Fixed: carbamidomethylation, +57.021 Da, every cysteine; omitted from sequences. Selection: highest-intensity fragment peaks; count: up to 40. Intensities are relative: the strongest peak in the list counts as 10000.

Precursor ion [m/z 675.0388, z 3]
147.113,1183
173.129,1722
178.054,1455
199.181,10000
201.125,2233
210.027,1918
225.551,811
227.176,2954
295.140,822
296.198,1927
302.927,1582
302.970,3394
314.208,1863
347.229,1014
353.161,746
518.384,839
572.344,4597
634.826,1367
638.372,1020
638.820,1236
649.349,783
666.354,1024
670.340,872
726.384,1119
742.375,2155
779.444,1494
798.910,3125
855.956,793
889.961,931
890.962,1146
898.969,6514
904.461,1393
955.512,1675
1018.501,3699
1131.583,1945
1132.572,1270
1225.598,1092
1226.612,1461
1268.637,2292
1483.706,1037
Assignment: ILSILSQHINSNMPQSLK - almost certain, 99%
Modified residues: none
Elemental formula: C88H151N25O27S
Theoretical neutral mass: 2022.0932 Da
Matched intensity: 68%
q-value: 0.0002
Organism: Homo sapiens
Precursor neutral mass: 2022.095 Da
Order taken from the database: S6-Q7, S11-M13, P14-Q15, S16-L17
Peaks accounted for:
147.113,1183 (y1)
173.129,1722 (LS-CO internal)
178.054,1455 (n/a)
199.181,10000 (a2)
201.125,2233 (LS internal)
210.027,1918 (n/a)
225.551,811 (n/a)
227.176,2954 (b2)
295.140,822 (n/a)
296.198,1927 (b3-H2O)
302.927,1582 (n/a)
302.970,3394 (n/a)
314.208,1863 (b3)
347.229,1014 (y3)
353.161,746 (n/a)
518.384,839 (n/a)
572.344,4597 (y5)
634.826,1367 (y11²⁺)
638.372,1020 (n/a)
638.820,1236 (n/a)
649.349,783 (n/a)
666.354,1024 (n/a)
670.340,872 (n/a)
726.384,1119 (b13²⁺)
742.375,2155 (y13²⁺)
779.444,1494 (n/a)
798.910,3125 (y14²⁺)
855.956,793 (n/a)
889.961,931 (y16-H2O²⁺)
890.962,1146 (n/a)
898.969,6514 (y16²⁺)
904.461,1393 (y8)
955.512,1675 (y17²⁺)
1018.501,3699 (y9)
1131.583,1945 (y10)
1132.572,1270 (n/a)
1225.598,1092 (n/a)
1226.612,1461 (n/a)
1268.637,2292 (y11)
1483.706,1037 (n/a)

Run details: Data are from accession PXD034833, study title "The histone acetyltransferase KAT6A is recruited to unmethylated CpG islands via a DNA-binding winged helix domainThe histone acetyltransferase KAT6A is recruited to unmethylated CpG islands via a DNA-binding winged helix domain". Derived from Homo sapiens. Conditions of this sample: strain: HEK293; material: cells; extract: FLAG immunoprecipitation. Digested with trypsin. The instrument in this experiment was Q Exactive HF; ions were fragmented by HCD.